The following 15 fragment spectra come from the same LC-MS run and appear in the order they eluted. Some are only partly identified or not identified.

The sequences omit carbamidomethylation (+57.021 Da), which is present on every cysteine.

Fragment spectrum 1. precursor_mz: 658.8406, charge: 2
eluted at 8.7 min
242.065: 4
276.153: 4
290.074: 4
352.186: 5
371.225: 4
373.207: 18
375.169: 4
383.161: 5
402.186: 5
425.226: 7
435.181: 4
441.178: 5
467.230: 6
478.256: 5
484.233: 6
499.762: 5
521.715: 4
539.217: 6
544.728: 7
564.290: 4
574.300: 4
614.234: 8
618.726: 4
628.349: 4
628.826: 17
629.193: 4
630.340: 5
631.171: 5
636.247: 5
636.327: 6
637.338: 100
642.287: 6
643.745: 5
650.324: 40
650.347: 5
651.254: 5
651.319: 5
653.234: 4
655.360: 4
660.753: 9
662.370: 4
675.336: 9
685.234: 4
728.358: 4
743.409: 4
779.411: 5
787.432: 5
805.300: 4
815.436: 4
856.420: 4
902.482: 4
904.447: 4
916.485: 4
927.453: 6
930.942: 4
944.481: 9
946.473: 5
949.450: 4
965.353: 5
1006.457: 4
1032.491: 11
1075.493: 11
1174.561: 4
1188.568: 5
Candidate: KLECLK(carb)EPEK
Probability correct: 80%
Could also be: another sequence or form [20%]
Matched peaks: 276.15 -> y2, 371.23 -> b3, 373.21 -> y3, 484.23 -> y4-H2O, 650.32 -> precursor-NH3 2+, 815.44 -> b6, 916.49 -> a7, 927.45 -> b7-NH3, 944.48 -> b7, 946.47 -> y7, 1075.49 -> y8, 1188.57 -> y9

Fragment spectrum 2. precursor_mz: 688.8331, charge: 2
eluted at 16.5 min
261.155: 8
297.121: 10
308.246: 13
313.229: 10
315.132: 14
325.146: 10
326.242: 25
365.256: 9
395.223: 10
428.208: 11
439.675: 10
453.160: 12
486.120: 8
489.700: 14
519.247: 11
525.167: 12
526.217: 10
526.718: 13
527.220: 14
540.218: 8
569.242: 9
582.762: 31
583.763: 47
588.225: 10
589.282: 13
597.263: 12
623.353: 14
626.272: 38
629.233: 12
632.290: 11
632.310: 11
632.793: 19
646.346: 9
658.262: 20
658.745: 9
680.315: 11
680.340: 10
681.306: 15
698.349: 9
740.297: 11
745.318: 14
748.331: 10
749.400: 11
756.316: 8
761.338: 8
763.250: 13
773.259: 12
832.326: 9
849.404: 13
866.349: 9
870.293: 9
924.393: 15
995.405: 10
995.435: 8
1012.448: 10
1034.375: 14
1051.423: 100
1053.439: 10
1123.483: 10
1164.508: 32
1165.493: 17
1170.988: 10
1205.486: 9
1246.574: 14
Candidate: IVLGQEQ(-nh3)DSYGGK
Probability correct: 60%
Could also be: IVLGQ(-nh3)EQDSYGGK [10%]; another sequence or form [30%]
Too few site-determining ions to place the modification firmly.
Matched peaks for the first candidate: 261.16 -> y3, 326.24 -> b3, 365.26 -> b4-H2O, 428.21 -> internal-LGQE, 526.22 -> y10 2+, 582.76 -> y11 2+, 626.27 -> y6, 632.29 -> y12 2+, 680.32 -> precursor-NH3 2+, 849.40 -> b8-NH3, 866.35 -> y8, 1051.42 -> y10, 1164.51 -> y11, 1246.57 -> y12-NH3

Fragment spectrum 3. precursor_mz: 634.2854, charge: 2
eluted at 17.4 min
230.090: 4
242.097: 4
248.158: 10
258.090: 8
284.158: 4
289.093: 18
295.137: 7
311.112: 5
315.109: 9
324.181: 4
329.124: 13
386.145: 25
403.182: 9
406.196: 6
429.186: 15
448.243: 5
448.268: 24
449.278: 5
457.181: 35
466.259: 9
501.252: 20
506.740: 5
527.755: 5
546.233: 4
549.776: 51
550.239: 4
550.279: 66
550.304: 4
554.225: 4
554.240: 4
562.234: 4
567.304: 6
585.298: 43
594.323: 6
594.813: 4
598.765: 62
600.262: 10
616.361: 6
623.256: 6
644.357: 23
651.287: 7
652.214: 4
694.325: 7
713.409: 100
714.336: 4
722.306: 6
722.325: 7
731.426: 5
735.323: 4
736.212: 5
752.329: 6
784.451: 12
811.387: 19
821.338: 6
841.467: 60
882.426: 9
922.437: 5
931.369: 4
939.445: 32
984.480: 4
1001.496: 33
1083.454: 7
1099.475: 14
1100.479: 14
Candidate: APCGAPS(ph)VTVTK
Probability correct: 98%
Matched peaks: 248.16 -> y2, 258.09 -> internal-PC, 289.09 -> internal-CGA, 311.11 -> b3-H2O, 315.11 -> internal-PCG, 329.12 -> b3, 386.15 -> b4, 406.20 -> y7 2+, 429.19 -> a5, 448.27 -> y4, 457.18 -> b5, 501.25 -> y10-H3PO4 2+, 549.78 -> y11-H3PO4 2+, 550.24 -> y10 2+, 550.28 -> y11-H3PO4 2+ M+1, 554.24 -> b6, 585.30 -> precursor-H3PO4 2+, 598.77 -> y11 2+, 616.36 -> y6-H3PO4, 623.26 -> b7-H3PO4, 713.41 -> y7-H3PO4, 714.34 -> y6, 722.33 -> b8-H3PO4, 784.45 -> y8-H3PO4, 811.39 -> y7, 841.47 -> y9-H3PO4, 882.43 -> y8, 922.44 -> b10-H3PO4, 939.45 -> y9, 1001.50 -> y10-H3PO4, 1099.48 -> y10, 1100.48 -> y10 M+1

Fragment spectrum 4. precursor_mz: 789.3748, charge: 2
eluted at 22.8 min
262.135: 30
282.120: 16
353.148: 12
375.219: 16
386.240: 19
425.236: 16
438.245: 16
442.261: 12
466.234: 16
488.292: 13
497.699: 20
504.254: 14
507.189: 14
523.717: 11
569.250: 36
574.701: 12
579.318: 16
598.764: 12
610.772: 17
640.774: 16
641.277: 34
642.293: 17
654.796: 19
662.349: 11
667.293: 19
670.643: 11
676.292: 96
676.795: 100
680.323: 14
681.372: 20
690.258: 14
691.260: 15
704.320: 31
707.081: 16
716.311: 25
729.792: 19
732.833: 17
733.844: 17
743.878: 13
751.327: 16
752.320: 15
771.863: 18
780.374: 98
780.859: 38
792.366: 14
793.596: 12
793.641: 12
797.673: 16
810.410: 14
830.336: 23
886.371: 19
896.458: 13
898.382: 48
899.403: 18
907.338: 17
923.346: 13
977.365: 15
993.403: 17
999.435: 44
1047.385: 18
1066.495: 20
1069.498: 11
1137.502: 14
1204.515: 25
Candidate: LLASGHTFSCELDK
Probability correct: 99%
Matched peaks: 262.14 -> y2, 375.22 -> y3, 442.26 -> b5, 504.25 -> y4, 579.32 -> b6, 640.77 -> y11 2+, 662.35 -> b7-H2O, 667.29 -> y12-H2O 2+, 676.29 -> y12 2+, 676.80 -> y12 2+ M+1, 732.83 -> y13 2+, 751.33 -> y6, 780.37 -> precursor-H2O 2+, 780.86 -> precursor-NH3 2+, 896.46 -> b9-H2O, 898.38 -> y7, 999.44 -> y8

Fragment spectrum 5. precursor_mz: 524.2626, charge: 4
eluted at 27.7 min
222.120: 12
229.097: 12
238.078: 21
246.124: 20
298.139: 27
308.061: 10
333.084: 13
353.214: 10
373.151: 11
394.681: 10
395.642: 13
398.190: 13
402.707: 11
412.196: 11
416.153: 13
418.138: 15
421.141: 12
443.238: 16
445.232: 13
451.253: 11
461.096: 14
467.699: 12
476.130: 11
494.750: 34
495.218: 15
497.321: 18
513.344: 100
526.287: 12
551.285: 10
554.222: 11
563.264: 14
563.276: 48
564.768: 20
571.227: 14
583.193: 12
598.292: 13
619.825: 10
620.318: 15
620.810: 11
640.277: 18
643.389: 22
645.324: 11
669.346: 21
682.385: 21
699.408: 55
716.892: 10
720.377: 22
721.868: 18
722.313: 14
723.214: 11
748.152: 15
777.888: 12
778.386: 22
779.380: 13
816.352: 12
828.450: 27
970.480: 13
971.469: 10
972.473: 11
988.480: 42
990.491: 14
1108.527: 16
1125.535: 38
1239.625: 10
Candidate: CIVAPDTVIHCEGEPIKR
Probability correct: 90%
Matched peaks: 246.12 -> a2, 513.34 -> y4, 563.28 -> y9 2+, 669.35 -> y11 2+, 682.39 -> y6-NH3, 699.41 -> y6, 828.45 -> y7, 988.48 -> y8, 1125.54 -> y9

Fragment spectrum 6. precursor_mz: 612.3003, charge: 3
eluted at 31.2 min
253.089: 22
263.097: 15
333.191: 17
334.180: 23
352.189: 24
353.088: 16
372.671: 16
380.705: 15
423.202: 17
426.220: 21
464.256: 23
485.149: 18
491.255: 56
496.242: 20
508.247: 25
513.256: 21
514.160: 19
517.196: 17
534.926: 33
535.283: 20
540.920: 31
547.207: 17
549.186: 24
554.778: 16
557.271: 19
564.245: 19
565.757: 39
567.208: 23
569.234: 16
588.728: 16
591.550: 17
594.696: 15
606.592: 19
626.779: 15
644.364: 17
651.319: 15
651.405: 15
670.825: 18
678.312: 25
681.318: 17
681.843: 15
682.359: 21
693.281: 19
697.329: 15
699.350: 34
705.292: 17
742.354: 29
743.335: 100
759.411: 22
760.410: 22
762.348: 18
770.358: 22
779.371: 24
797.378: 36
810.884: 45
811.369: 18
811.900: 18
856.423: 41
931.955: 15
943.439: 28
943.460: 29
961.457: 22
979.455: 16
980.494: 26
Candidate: TIHSGPEGLSIHDGTWK
Probability correct: 99%
Matched peaks: 333.19 -> y2, 334.18 -> b3-H2O, 352.19 -> b3, 491.26 -> y4, 496.24 -> b5, 557.27 -> y10 2+, 742.35 -> y14 2+, 743.34 -> y6, 779.37 -> b8, 810.88 -> y15 2+, 856.42 -> y7, 943.46 -> y8, 961.46 -> b10-H2O

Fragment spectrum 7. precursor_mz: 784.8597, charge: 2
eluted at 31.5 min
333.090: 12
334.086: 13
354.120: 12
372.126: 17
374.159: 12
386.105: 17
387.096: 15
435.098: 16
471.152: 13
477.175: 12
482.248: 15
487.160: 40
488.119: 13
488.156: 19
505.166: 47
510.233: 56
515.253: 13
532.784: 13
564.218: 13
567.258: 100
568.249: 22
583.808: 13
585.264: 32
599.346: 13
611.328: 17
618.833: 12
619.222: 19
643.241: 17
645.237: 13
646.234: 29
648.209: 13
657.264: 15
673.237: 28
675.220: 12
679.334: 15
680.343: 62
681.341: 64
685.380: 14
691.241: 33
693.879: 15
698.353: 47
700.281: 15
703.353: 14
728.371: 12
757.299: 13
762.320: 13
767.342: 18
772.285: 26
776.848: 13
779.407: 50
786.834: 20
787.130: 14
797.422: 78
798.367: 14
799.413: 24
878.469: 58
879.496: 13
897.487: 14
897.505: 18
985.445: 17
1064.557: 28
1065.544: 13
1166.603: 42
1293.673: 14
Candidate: no peptide assigned

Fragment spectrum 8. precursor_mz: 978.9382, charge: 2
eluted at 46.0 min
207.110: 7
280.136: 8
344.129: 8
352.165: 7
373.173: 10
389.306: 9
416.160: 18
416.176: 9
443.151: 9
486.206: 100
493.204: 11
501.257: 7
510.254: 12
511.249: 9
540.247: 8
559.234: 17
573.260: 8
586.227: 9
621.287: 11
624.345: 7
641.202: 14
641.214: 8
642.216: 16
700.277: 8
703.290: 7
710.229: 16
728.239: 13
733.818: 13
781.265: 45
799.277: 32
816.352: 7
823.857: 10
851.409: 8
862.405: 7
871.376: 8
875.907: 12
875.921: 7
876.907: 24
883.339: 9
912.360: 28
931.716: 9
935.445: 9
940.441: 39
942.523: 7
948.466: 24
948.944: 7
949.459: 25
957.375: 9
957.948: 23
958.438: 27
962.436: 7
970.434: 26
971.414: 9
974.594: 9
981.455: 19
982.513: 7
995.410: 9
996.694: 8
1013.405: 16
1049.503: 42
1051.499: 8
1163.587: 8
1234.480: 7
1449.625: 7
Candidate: not identified

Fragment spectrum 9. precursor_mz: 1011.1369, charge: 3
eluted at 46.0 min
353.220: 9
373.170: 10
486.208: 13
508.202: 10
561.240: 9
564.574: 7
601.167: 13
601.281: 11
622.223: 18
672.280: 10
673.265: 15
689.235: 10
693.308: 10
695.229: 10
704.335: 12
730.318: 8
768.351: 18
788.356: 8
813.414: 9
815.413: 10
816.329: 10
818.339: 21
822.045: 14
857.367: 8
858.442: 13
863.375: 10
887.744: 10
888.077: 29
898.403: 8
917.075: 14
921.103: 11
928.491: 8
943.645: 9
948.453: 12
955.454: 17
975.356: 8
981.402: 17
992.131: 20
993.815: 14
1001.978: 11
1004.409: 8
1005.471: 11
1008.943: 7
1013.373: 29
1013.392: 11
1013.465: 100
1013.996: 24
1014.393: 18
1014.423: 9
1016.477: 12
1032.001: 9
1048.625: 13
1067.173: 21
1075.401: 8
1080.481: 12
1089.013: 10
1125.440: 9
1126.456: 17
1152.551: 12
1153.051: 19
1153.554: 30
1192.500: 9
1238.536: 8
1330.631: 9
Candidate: unknown

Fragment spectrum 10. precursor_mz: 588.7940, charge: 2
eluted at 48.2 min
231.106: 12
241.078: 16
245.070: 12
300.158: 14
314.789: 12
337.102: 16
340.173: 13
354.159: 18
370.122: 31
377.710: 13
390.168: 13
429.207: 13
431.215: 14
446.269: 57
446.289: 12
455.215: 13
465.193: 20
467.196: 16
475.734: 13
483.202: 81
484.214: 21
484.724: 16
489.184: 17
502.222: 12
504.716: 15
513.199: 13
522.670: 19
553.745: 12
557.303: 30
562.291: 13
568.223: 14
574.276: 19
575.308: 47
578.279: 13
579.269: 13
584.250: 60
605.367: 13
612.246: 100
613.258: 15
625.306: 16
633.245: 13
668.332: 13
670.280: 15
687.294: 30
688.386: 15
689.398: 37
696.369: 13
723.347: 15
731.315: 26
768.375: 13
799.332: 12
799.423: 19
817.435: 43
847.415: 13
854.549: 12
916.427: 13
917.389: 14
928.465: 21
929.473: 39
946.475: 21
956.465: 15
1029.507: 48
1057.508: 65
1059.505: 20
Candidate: unassigned

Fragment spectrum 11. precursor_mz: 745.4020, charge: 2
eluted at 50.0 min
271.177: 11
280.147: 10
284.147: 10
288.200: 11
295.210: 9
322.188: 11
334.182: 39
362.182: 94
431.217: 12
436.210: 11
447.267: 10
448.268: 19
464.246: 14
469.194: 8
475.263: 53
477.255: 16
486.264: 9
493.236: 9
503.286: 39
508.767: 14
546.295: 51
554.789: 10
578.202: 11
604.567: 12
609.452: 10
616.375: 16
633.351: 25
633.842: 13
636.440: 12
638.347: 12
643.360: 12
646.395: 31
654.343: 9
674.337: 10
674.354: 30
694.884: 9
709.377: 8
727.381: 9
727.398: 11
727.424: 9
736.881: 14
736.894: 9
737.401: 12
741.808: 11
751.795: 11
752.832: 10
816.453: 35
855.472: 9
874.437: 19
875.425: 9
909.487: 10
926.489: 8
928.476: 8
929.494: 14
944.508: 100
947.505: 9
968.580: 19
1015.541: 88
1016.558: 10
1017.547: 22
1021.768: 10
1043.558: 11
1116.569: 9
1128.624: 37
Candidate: (pyro)-ELHLAQAEIQSLR
Probability correct: 75%
Could also be: another sequence or form [25%]
Matched peaks: 271.18 -> y2-NH3, 288.20 -> y2, 322.19 -> internal-HLA, 334.18 -> a3, 362.18 -> b3, 447.27 -> a4, 464.25 -> y8-NH3 2+, 475.26 -> b4, 486.26 -> y4-NH3, 503.29 -> y4, 546.30 -> b5, 616.38 -> y5, 633.35 -> y11 2+, 674.35 -> b6, 727.38 -> b7-H2O, 727.40 -> y6-H2O, 736.89 -> precursor-NH3 2+, 737.40 -> precursor-NH3 2+ M+1, 816.45 -> y7, 874.44 -> b8, 926.49 -> y8-H2O, 944.51 -> y8, 1015.54 -> y9, 1128.62 -> y10

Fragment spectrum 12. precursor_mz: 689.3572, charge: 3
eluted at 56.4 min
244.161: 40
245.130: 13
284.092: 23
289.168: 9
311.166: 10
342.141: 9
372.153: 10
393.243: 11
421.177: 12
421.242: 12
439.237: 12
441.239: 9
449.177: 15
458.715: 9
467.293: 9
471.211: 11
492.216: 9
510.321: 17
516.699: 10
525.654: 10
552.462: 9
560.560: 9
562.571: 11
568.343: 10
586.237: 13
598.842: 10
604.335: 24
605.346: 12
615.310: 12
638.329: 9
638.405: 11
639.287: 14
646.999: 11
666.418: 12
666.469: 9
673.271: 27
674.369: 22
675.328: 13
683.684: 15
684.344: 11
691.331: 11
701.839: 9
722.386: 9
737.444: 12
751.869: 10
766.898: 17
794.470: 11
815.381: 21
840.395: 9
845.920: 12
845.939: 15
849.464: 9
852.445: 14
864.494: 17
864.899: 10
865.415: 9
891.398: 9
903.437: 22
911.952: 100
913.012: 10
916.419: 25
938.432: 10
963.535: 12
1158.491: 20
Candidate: KPIVEVAGQDISHWFDPK
Probability correct: 45%
Could also be: another sequence or form [55%]
Matched peaks: 244.16 -> y2, 449.18 -> internal-WFD, 458.72 -> y7 2+, 471.21 -> internal-HWF, 586.24 -> internal-HWFD, 666.42 -> b6, 683.68 -> precursor-NH3 3+, 737.44 -> b7, 794.47 -> b8, 845.94 -> b15-NH3 2+, 903.44 -> b16-NH3 2+, 911.95 -> b16 2+, 916.42 -> y7

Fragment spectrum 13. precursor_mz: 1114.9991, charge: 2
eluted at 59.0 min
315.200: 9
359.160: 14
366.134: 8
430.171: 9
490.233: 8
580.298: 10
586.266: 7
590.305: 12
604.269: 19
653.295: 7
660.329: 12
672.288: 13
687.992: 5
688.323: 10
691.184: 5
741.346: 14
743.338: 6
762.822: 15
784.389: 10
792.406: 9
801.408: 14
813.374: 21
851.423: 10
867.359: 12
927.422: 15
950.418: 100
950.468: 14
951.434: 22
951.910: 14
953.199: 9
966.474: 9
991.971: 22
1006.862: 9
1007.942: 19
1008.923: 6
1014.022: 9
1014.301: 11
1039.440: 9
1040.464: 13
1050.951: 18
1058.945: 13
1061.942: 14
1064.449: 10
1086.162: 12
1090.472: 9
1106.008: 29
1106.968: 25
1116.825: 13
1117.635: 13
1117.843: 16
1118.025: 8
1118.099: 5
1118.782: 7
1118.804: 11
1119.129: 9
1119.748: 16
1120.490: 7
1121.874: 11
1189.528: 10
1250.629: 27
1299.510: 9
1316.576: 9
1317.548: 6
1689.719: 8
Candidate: ITDPNFINNCLDAHNEWR
Probability correct: 99%
Matched peaks: 430.17 -> internal-NEW, 490.23 -> y3, 586.27 -> y4-H2O, 660.33 -> a6, 688.32 -> b6, 741.35 -> y5, 762.82 -> y12-NH3 2+, 784.39 -> b7-NH3, 801.41 -> b7, 813.37 -> b14 2+, 927.42 -> y7, 950.42 -> y15 2+, 1007.94 -> y16 2+, 1106.01 -> precursor-H2O 2+, 1189.53 -> b10

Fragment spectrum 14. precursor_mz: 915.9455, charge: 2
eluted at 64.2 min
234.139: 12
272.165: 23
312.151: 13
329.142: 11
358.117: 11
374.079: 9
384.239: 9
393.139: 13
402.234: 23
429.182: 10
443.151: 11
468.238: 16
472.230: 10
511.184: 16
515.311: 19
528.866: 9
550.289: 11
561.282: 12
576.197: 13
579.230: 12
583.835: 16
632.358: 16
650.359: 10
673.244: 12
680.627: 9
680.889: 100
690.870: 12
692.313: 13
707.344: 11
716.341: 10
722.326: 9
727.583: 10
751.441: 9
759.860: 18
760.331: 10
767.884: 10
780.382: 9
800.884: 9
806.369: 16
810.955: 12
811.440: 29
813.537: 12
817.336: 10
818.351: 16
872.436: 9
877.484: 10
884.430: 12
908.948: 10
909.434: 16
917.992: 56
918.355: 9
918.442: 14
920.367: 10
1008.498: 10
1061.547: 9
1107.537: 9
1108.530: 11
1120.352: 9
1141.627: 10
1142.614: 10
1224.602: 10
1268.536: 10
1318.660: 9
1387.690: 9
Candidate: AACSADLQLALESLDPR as its M+1 isotope
Probability correct: 25%
Could also be: AACSADLQ(deam)LALESLDPR [10%]; another sequence or form [65%]
Matched peaks for the first candidate: 576.20 -> b6, 811.44 -> y7-H2O, 817.34 -> b8, 1141.63 -> y10

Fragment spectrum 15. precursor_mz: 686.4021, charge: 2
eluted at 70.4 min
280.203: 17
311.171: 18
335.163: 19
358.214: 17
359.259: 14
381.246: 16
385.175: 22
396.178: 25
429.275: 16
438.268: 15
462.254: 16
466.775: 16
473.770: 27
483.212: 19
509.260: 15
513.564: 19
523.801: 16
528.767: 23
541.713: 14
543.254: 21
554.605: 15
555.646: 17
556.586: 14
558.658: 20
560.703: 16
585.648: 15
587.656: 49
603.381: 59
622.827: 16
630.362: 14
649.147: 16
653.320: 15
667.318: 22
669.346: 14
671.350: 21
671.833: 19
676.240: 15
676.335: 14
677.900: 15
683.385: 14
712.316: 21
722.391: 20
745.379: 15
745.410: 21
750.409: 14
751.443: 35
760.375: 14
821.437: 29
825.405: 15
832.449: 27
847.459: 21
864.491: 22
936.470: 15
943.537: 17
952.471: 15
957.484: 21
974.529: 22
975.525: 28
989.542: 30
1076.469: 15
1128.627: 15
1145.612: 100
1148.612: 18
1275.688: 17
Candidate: ILQ(-nh3)AVNFPFLVK
Probability correct: 20%
Could also be: ILQAVN(-nh3)FPFLVK [10%]; another sequence or form [70%]
Too few site-determining ions to place the modification firmly.
Matched peaks for the first candidate: 359.26 -> y3, 473.77 -> y8-NH3 2+, 603.38 -> y5, 677.90 -> precursor-NH3 2+, 847.46 -> y7-NH3, 864.49 -> y7, 1128.63 -> y10-NH3

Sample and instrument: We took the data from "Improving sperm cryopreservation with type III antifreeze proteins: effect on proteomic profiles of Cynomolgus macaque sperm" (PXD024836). Conditions of this sample: organism: Macaca fascicularis; material: sperm. The sample was digested using trypsin. MS/MS acquired on timsTOF Pro.